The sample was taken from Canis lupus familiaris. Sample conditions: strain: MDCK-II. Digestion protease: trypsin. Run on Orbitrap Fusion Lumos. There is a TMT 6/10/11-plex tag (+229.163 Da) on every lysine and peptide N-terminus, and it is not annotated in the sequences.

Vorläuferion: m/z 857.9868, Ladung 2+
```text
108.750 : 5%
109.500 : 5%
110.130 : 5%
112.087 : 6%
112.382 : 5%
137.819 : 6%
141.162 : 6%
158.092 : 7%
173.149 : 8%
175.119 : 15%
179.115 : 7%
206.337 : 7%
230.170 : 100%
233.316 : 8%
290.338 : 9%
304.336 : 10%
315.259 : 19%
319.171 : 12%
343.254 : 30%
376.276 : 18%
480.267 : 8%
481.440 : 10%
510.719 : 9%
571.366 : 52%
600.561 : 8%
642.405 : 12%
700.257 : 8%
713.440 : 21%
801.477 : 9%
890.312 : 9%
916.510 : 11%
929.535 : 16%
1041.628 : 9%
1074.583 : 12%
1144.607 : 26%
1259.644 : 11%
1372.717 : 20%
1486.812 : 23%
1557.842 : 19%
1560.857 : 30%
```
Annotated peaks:
y1	175.119
y3	319.171
y11	1144.607
y12	1259.644
y13	1372.717
b1	343.254
b3	571.366
b4	642.405
b5	713.440
y1-NH3	158.092
a1	315.259
imm(R-NH3)	112.087
whole tag	230.170
Proposed peptides:
- LLDAASQLQQVSGR (99%)
PTMs: only the fixed ones
Formula: C70[13C]4H128N21[15N]O24
Precursor mass error: +0.8 ppm
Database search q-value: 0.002
Observed mass: 1713.959 Da